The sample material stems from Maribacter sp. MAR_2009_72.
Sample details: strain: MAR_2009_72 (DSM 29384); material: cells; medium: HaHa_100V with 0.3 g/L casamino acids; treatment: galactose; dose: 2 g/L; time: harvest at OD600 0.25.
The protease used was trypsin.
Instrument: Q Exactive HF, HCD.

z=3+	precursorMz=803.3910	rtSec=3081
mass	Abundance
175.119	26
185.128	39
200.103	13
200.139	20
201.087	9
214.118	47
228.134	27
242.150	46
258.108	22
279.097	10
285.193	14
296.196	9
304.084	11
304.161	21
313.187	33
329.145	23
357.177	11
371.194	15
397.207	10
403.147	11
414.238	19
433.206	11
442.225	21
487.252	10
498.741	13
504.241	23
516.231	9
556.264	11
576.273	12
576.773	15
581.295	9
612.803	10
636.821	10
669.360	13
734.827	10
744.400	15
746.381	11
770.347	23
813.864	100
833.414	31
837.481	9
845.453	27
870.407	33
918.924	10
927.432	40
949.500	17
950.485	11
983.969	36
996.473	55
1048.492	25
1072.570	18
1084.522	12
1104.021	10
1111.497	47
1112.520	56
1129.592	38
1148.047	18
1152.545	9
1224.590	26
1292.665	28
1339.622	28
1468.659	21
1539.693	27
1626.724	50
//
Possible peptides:
#1 IAGAELNISAEDIDYSNKAEER (prob. 99%)
Modified residues: none
Theoretical neutral mass: 2407.1503 Da
Error: +0.4 ppm
Explained intensity: 77%
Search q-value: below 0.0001
Measured neutral mass: 2407.151 Da
Order not fixed by the main ion series: N17-K18
Identified fragments:
  813.864 y14++
  1112.520 y20++
  996.473 y8+
  1626.724 y14+
  1111.497 y9+
  242.150 b3+
  927.432 y16++
  185.128 b2+
  983.969 y17++
  870.407 y15++
  313.187 b4+
  833.414 y7+
  1339.622 y11+
  1539.693 y13+
  228.134 internal LN
  175.119 y1+
  1224.590 y10+
  1048.492 y18++
  329.145 internal AGAE
  770.347 y13++
  504.241 y4+
  258.108 internal GAE
  1468.659 y12+
  304.161 y2+
  442.225 b5+
  200.139 internal KA
  414.238 a5+
  1148.047 y21++
  371.194 internal GAEL
  285.193 a4+
  669.360 b7+
  200.103 internal AGA
  498.741 y8++
  403.147 internal SAED
  746.381 y6+
  433.206 y3+
  556.264 y9++
  357.177 internal ELN
  918.924 y16-NH3++
  1104.021 y20-NH3++
  734.827 y12++
  279.097 internal DY
  612.803 y10++
  201.087 internal AE